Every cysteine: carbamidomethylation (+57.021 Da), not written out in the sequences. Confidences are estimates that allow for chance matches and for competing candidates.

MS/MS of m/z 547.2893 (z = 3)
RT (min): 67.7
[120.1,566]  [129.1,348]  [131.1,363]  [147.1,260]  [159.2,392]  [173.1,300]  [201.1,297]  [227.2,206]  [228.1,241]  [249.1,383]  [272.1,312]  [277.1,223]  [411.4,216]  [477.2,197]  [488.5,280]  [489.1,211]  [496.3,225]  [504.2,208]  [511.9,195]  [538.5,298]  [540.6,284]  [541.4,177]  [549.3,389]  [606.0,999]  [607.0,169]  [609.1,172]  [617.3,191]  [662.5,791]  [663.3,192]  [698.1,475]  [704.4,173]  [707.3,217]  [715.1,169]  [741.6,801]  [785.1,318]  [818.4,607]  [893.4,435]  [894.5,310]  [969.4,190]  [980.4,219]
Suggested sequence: ASSALIQDSLKESYK [confident, 99%]
Modifications: none; Cleavages seen: 8 of 14; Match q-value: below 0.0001; Protein: Cytoplasmic dynein 2 heavy chain 1 (Dync2h1, Q45VK7); Species: Mus musculus
Peak assignments:
[120.1,566][n/a]  [129.1,348][y1-18]  [131.1,363][a2]  [147.1,260][y1]  [159.2,392][b2]  [173.1,300][n/a]  [201.1,297][n/a]  [227.2,206][n/a]  [228.1,241][b3-18]  [249.1,383][n/a]  [272.1,312][n/a]  [277.1,223][n/a]  [411.4,216][n/a]  [477.2,197][n/a]  [488.5,280][n/a]  [489.1,211][n/a]  [496.3,225][n/a]  [504.2,208][n/a]  [511.9,195][n/a]  [538.5,298][n/a]  [540.6,284][n/a]  [541.4,177][n/a]  [549.3,389][y9^2]  [606.0,999][y10^2]  [607.0,169][n/a]  [609.1,172][n/a]  [617.3,191][n/a]  [662.5,791][y11^2]  [663.3,192][n/a]  [698.1,475][y12^2]  [704.4,173][n/a]  [707.3,217][n/a]  [715.1,169][n/a]  [741.6,801][y13^2]  [785.1,318][y14^2]  [818.4,607][n/a]  [893.4,435][n/a]  [894.5,310][n/a]  [969.4,190][y8]  [980.4,219][n/a]

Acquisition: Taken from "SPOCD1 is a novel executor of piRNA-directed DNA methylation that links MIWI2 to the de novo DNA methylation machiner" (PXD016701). Species of origin: Mus musculus. The sample: material: foetal testis; time: embryonic day 16.5; genotype: wild type; treatment: benzonase; extract: anti-HA immunoprecipitation. Digestion protease: trypsin. Data were collected with HCD fragmentation on Orbitrap Fusion Lumos. Expect fragment mass errors of up to 0.5 m/z.